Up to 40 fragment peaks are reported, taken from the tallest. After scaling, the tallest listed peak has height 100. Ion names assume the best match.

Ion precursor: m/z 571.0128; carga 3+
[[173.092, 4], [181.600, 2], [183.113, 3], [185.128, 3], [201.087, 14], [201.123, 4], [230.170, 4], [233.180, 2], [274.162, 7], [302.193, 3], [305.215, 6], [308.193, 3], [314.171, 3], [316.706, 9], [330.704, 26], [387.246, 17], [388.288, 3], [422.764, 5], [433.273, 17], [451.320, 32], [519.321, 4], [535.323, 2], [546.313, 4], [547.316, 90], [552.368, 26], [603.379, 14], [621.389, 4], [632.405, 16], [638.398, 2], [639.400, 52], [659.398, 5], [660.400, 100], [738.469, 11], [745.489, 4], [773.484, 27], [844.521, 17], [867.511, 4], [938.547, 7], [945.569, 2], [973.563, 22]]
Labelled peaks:
mz,ion
451.32,y1 +K[+304.2071]
552.37,y2 +T
639.40,y3 +S
738.47,y4 +V
867.51,y5 +E
938.55,y6 +A
433.27,b1 +[+304.2071]-Q
547.32,b2 +N
660.40,b3 +L
773.48,b4 +I
844.52,b5 +A
973.56,b6 +E
621.39,y3-H2O
519.32,a2
632.41,a3
745.49,a4
945.57,a6
173.09,AE-CO internal
185.13,IA internal
201.09,AE internal
314.17,IAE internal
305.22,cleaved tag
Suggested sequence: [+304.2071]-QNLIAEVSTK[+304.2071] (confidence 99%)
Modifications: a TMTpro tag on the N-terminus and a TMTpro tag on K10; Monoisotopic mass: 1710.0173 Da; Intensity explained: 80%; Cleavages seen: 9 of 9; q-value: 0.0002; Observed mass: 1710.017 Da

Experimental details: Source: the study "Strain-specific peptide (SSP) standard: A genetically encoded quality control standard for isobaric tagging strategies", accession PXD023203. Sample origin: Mus musculus. Sample conditions: material: liver; mixed channels: liver from 8 mouse strains (129S1/SvImJ, A/J, C57BL/6J, CAST/EiJ, NOD/ShiLtJ, NZO/HlLtJ, PWK/PhJ, WSB/EiJ). Digest: trypsin. Measured on Orbitrap Eclipse (HCD).